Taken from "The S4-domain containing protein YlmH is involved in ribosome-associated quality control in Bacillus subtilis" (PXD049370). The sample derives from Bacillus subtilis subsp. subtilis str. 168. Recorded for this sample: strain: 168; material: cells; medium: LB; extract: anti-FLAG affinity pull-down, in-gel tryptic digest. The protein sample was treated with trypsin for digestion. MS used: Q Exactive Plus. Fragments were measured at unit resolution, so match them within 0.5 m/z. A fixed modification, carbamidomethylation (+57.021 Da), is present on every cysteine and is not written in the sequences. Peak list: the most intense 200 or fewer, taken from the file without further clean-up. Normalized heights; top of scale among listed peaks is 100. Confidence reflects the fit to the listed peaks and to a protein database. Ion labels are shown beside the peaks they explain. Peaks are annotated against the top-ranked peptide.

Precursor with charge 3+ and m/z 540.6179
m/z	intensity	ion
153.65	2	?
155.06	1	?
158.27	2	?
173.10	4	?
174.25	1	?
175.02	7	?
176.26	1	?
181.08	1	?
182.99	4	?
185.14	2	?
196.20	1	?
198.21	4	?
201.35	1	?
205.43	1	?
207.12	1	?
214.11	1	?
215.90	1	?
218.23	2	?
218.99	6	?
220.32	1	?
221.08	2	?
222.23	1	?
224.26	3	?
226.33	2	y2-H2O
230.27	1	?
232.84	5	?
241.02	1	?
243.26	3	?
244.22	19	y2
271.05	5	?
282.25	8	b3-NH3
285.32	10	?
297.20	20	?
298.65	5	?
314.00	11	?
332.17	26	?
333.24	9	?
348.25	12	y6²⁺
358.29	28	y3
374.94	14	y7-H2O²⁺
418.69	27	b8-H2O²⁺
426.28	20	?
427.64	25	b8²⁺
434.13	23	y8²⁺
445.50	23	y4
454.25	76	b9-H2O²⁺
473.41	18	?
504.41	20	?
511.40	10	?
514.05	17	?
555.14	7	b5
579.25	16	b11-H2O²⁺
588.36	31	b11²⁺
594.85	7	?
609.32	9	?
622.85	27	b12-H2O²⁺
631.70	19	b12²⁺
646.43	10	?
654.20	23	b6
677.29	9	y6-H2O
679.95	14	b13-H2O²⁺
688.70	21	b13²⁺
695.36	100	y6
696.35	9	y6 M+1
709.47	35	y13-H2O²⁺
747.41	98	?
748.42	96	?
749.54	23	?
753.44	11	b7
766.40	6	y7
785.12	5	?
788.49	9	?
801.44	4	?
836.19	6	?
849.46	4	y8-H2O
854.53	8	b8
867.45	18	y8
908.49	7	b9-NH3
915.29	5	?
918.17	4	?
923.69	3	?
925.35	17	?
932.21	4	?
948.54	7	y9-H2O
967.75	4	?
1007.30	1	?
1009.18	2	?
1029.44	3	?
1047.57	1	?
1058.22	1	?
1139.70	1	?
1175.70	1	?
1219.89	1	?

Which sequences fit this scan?
1) ALNQQVVTAYSSNPK (0.99)

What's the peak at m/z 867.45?
For m/z 867.45, the assignment is y8: the last 8 residues (TAYSSNPK), charge 1+.

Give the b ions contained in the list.
b5, b6, b7, b8, b11, b12 and b13.